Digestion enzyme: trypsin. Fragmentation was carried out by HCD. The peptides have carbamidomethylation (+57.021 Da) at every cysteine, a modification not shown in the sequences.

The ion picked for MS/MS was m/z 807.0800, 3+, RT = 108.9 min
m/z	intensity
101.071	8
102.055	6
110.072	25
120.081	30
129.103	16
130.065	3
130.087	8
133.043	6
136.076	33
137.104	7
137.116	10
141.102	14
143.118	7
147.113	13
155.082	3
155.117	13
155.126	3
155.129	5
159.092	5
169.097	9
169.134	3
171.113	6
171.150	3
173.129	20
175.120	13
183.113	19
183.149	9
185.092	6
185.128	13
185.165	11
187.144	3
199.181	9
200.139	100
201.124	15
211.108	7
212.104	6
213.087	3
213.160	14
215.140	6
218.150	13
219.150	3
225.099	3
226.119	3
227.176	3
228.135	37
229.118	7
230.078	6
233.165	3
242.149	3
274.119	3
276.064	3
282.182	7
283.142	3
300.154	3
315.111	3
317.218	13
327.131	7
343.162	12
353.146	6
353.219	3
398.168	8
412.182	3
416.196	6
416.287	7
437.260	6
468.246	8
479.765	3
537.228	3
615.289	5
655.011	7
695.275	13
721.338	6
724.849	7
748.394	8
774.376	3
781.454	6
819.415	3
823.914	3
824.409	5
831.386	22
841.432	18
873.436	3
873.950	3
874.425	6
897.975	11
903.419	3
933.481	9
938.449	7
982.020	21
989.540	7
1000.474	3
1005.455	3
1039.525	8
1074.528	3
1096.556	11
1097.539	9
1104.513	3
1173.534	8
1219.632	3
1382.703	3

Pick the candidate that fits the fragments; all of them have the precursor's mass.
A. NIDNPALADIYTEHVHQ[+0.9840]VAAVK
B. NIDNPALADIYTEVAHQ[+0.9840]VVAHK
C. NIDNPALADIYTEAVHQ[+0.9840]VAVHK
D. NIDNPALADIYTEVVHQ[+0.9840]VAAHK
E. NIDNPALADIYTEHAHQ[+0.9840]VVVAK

The answer is E. The matched b and y ions number 13 for A, 12 for B, 12 for C, 12 for D and 16 for E.

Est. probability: 99%
Labelled peaks: 200.139 = a(2), 228.135 = b(2), 136.076 = Imm-Y, 110.072 = Imm-H, 982.020 = y(18)++, 841.432 = y(15)++, 129.103 = y(1)-H2O, 201.124 = y(2)-NH3, 141.102 = internal PA-CO, 147.113 = y(1), 317.218 = y(3), 185.128 = internal AL, 218.150 = y(2), 343.162 = b(3), 897.975 = y(16)++, 1096.556 = y(20)++, 169.097 = internal PA, 933.481 = y(17)++, 468.246 = internal PALAD, 398.168 = internal DNPA, 130.087 = y(1)-NH3, 748.394 = y(13)++, 211.108 = b(2)-NH3, 989.540 = y(9), 327.131 = internal DNP, 143.118 = internal VA-CO, 229.118 = internal ID, 282.182 = internal PAL, 416.287 = y(4), 212.104 = internal NP, 171.113 = internal VA, 781.454 = y(7), 230.078 = internal DN, 102.055 = Imm-E, 300.154 = internal LAD, 1382.703 = y(12), 283.142 = internal NPA, 537.228 = b(5)-NH3, 1219.632 = y(11), 353.219 = internal PALA